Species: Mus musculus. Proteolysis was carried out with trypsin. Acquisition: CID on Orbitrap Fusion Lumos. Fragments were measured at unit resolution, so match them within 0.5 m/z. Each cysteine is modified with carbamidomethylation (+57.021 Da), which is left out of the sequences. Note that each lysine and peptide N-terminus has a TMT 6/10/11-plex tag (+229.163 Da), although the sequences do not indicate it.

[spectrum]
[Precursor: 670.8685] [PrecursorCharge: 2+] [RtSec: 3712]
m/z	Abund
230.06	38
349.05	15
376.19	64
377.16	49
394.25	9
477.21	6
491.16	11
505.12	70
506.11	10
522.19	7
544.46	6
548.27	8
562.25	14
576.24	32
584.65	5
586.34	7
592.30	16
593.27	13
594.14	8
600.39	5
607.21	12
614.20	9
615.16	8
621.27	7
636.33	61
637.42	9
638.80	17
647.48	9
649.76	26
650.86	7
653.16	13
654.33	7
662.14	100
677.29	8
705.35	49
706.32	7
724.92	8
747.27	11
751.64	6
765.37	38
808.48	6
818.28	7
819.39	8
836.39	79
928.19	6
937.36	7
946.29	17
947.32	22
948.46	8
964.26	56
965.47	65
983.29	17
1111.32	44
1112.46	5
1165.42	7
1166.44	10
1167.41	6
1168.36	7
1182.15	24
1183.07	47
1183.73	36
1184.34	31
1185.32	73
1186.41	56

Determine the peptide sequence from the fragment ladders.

The precursor's neutral mass is 1339.722 Da, given m/z 670.8685 and charge 2+.

y series, read from the C-terminus, beginning at water plus a proton (19.018):
y1 376.19: +357.17 = K(+229.16)
y3 636.33: +260.14 = possibly E + M, or F + L/I, or L/I + M(+15.99), or P + Y
y4 765.37: +129.04 = E
y5 836.39: +71.02 = A
y6 964.26: +127.87 = Q
MH+ minus the last y ion: 376.47 = F with the terminal +229.16

b ions, from the N-terminus, starting at a proton (1.007):
b? 576.24: +575.23 = possibly C(+57.02) + W, after taking off the terminal +229.16
b? 705.35: +129.11 = E
b? 965.47: +260.12 = possibly E + M, or F + L/I, or L/I + M(+15.99), or P + Y
Last b ion to MH+ minus water: 357.25 = K(+229.16)

Partial sequence: FQAE[gap 260.12]K.

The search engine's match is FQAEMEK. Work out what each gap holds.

260.12 Da is ME, whose residues add up to 260.083.
Calculated mass 1339.721 Da; observed 1339.722 Da.

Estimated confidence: firm
Annotation: 349.05 is a1, 376.19 is y1, 477.21 is a2, 505.12 is y2 or b2, 548.27 is a3, 576.24 is b3, 636.33 is y3, 637.42 is y3 isotope, 662.14 is p-H2O^2, 677.29 is a4, 705.35 is b4, 706.32 is b4 isotope, 747.27 is y4-H2O, 765.37 is y4, 836.39 is y5, 937.36 is a6, 947.32 is b6-H2O or y6-NH3, 964.26 is y6, 965.47 is b6